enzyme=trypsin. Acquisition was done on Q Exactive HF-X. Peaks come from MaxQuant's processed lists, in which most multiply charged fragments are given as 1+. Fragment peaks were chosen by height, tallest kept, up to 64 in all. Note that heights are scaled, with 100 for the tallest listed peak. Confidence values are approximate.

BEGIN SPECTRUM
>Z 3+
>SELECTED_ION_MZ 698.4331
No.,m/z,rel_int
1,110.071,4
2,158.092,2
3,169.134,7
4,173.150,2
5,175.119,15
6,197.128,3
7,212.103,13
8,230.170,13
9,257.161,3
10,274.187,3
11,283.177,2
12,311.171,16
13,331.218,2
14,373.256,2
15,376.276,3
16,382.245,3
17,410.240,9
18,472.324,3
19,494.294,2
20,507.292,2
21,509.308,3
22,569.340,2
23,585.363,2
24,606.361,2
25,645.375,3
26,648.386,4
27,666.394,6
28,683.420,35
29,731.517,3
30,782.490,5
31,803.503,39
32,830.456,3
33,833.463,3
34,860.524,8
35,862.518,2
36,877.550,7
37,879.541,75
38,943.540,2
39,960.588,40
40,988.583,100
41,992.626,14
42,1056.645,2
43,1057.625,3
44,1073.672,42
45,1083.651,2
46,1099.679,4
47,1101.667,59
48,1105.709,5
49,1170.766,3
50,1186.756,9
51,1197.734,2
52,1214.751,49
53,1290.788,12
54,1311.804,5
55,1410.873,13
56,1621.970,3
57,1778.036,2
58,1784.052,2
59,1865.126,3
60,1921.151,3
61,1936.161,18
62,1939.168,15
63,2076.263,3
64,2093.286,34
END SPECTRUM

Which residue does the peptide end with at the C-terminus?
R (arginine).

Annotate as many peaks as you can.
158.092  y1-17
169.134  int PV-28
175.119  y1
197.128  int PV
212.103  int PN
230.170  whole tag
257.161  y2-17
274.187  y2
311.171  int VPN
331.218  b1
373.256  y3
410.240  int VPNV
472.324  y4
507.292  int PVPNV
509.308  int PNVVV
569.340  y5-17
606.361  int PVPNVV
666.394  y6-17
683.420  y6
782.490  y7
803.503  b3
860.524  b4
862.518  y8-17
879.541  y8
960.588  a5
988.583  b5
992.626  y9
1073.672  a6
1083.651  b6-18
1101.667  b6
1105.709  y10
1186.756  a7
1197.734  b7-17
1214.751  b7
1290.788  y12
1311.804  b8
1410.873  b9
1621.970  b11
2093.286  precursor

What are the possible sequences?
(tmt)-TK(tmt)DGQILPVPNVVVR
Reliability: 99%